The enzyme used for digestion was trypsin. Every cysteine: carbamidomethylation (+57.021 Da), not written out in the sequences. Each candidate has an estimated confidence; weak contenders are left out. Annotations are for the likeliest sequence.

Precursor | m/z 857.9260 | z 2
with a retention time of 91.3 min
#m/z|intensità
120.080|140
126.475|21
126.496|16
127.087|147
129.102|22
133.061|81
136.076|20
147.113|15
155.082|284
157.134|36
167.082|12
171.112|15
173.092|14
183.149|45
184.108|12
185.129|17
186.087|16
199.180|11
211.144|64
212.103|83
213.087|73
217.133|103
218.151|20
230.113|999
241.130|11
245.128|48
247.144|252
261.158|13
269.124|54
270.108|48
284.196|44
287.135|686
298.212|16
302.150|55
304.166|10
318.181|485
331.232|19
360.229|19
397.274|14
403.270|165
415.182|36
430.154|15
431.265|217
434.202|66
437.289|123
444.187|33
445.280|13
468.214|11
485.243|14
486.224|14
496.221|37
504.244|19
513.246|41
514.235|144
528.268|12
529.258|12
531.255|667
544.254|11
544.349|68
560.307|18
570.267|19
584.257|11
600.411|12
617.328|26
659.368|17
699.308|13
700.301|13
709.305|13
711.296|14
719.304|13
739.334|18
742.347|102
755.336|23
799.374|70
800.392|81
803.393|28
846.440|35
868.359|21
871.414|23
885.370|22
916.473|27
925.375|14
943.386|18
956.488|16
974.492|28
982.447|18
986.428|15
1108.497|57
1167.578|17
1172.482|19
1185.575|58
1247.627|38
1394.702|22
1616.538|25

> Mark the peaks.
120.080 (imm. F), 127.087 (GP-CO internal), 133.061 (y1), 155.082 (GP internal), 157.134 (AI-CO internal), 171.112 (VA internal), 185.129 (AI internal), 212.103 (y2-H2O), 213.087 (y2-NH3), 217.133 (PF-CO internal), 230.113 (y2), 245.128 (PF internal), 247.144 (b2), 269.124 (y3-H2O), 270.108 (y3-NH3), 284.196 (VAI internal), 287.135 (y3), 298.212 (AII internal), 302.150 (PFG internal), 318.181 (b3), 403.270 (a4), 415.182 (IGED internal), 431.265 (b4), 434.202 (y4), 513.246 (PNPFG internal), 531.255 (y5), 544.349 (b5), 742.347 (y7), 799.374 (y8), 916.473 (b9)

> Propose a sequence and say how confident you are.
FVAIIGEDAGPNPFGPN (almost certain)

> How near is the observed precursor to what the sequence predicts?
Calculated m/z 857.9254 implies an error of +0.7 ppm.